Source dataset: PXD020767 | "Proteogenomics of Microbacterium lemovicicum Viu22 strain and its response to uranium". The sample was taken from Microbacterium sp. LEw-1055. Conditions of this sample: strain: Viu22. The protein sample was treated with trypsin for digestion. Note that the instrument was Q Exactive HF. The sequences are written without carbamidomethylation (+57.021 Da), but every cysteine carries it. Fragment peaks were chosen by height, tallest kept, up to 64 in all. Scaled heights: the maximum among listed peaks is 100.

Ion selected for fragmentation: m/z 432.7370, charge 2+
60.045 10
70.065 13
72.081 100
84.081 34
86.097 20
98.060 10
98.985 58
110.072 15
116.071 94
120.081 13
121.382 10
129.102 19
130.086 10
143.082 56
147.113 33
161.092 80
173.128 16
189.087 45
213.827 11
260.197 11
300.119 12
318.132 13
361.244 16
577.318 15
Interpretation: STVTDTLK
Confidence: confident, 99%
Could also be: none in contention
Modifications: none
Elemental formula: C36H65N9O15
Monoisotopic mass: 863.4600 Da
Mass error: -0.7 ppm
Intensity explained: 59%
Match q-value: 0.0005
Precursor neutral mass: 863.459 Da
Peak annotations:
60.045 10 a(1)
70.065 13 n/a
72.081 100 immonium V
84.081 34 immonium K-17
86.097 20 immonium L/I
98.060 10 n/a
98.985 58 n/a
110.072 15 n/a
116.071 94 n/a
120.081 13 n/a
121.382 10 n/a
129.102 19 y(1)-18
130.086 10 y(1)-17
143.082 56 n/a
147.113 33 y(1)
161.092 80 a(2)
173.128 16 n/a
189.087 45 b(2)
213.827 11 n/a
260.197 11 y(2)
300.119 12 internal TDT-18
318.132 13 internal TDT
361.244 16 y(3)
577.318 15 y(5)